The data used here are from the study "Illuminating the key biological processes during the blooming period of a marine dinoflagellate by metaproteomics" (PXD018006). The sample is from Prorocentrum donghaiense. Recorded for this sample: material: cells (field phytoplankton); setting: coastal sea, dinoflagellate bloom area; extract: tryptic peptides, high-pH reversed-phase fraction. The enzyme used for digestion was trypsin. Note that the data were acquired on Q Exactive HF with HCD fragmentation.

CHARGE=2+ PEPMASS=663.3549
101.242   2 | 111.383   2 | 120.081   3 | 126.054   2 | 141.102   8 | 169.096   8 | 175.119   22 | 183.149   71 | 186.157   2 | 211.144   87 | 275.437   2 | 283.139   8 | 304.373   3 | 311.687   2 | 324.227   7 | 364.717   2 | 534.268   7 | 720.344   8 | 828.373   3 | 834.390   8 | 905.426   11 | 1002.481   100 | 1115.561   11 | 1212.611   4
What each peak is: y1 +R 175.119 | y4 +MLD 534.268 | y5 +W 720.344 | y6 +N 834.390 | y7 +A 905.426 | y8 +P 1002.481 | y9 +I 1115.561 | y10 +P 1212.611 | b2 +LP 211.144 | b3 +I 324.227 | a2 183.149 | internal PA-CO 141.102 | internal PA 169.096 | internal PAN 283.139
Match: LPIPANWMLDR
ID confidence: 0.99
Error: -0.7 ppm | Matched intensity: 94% | Bond coverage: 8 of 10 | Protein: Protein S-acyltransferase (PCOR1329_LOCUS7722, A0ABN9Q0S3) | Residues: 69-79 | Measured neutral mass: 1324.695 Da